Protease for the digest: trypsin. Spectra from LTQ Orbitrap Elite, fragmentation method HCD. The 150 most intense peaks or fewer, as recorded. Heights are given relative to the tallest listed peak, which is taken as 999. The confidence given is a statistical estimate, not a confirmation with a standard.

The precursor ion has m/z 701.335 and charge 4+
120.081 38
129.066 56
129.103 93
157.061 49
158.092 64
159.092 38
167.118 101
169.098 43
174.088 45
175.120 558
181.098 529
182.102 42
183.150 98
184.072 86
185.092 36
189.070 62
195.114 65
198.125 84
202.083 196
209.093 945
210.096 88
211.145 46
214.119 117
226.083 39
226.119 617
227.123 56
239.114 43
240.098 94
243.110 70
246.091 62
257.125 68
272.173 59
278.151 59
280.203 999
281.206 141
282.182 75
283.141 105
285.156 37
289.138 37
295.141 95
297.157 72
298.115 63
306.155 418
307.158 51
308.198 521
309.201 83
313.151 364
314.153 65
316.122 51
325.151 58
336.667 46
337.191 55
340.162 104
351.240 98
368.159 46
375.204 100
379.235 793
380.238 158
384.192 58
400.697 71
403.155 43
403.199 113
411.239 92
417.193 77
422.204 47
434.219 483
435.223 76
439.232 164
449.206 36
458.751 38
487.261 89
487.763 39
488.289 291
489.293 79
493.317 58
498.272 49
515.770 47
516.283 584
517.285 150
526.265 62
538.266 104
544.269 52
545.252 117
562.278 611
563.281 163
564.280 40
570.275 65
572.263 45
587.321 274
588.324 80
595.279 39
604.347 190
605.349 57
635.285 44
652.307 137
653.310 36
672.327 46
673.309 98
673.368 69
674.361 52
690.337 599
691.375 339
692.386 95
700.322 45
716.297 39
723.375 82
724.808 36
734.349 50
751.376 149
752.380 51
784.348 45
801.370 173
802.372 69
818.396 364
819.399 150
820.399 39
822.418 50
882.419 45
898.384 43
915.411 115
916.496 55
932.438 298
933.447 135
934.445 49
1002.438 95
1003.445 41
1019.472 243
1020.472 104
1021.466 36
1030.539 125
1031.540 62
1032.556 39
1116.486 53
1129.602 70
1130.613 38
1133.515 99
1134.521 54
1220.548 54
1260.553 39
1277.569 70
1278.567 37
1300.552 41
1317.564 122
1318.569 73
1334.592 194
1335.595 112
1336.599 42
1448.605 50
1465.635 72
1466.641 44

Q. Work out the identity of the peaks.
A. y1 +R 175.120; y3 +QM 434.219; y4 +Q 562.278; y5 +Q 690.337; y6 +Q 818.396; y7 +N 932.438; y8 +S 1019.472; y9 +N 1133.515; y10 +S 1220.548; y11 +G 1277.569; y12 +G 1334.592; y13 +M 1465.635; b2 +[Gln->pyro-Glu]-QP 209.093; b4 +PP 403.199; b5 +L 516.283; b6 +A 587.321; y1-NH3 158.092; y3-NH3 417.193; y4-H2O 544.269; y4-NH3 545.252; y5-NH3 673.309; y6-NH3 801.370; y7-NH3 915.411; y8-NH3 1002.438; y9-NH3 1116.486; y11-NH3 1260.553; y12-NH3 1317.564; y13-NH3 1448.605; y13-NH3 2+ 724.808; b5-H2O 498.272; a2 181.098; a3 278.151; a4 375.204; a5 488.289; internal-PP-CO 167.118; internal-AP 169.098; internal-SN-CO 174.088; internal-PL-CO 183.150; internal-SN-H2O 184.072; internal-SP 185.092; internal-MG 189.070; internal-PP 195.114; internal-PQ-CO 198.125; internal-SN 202.083; internal-PL 211.145; internal-GGV 214.119; internal-PQ 226.119; internal-NQ 243.110; internal-MGG 246.091; internal-QQ 257.125; internal-PLA 282.182; internal-PQG 283.141; internal-PQS-H2O 295.141; internal-APQ 297.157; internal-PPL 308.198; internal-PQS 313.151; internal-PQGG 340.162; internal-PPLA 379.235; internal-APQS 384.192; internal-SNSN 403.155; internal-PQGGV 439.232; internal-PQSPQ 538.266; internal-PQGGVM 570.275; internal-PPLAPQ 604.347; a2 isotope 182.102; b2 isotope 210.096; internal-PQ isotope 227.123; internal-PPL isotope 309.201; internal-PQS isotope 314.153; internal-PPLA isotope 380.238; y3 isotope 435.223; a5 isotope 489.293; b5 isotope 517.285; y4 isotope 563.281; y4 2nd isotope 564.280; b6 isotope 588.324; internal-PPLAPQ isotope 605.349; y6-NH3 isotope 802.372; y6 isotope 819.399; y6 2nd isotope 820.399; y7 isotope 933.447; y7 2nd isotope 934.445; y8-NH3 isotope 1003.445; y8 isotope 1020.472; y8 2nd isotope 1021.466; y9 isotope 1134.521; y11 isotope 1278.567; y12-NH3 isotope 1318.569; y12 isotope 1335.595; y12 2nd isotope 1336.599; y13 isotope 1466.641

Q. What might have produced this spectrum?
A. [Gln->pyro-Glu]-QPPPLAPQSPQGGVMGGSNSNQQQQMR
Estimated confidence: near certain

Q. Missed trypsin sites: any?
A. Missed cleavages: none.

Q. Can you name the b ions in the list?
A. b2, b4, b5 and b6.

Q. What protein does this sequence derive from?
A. Transcriptional coactivator YAP1 (YAP1, P46937), residues 281 to 307.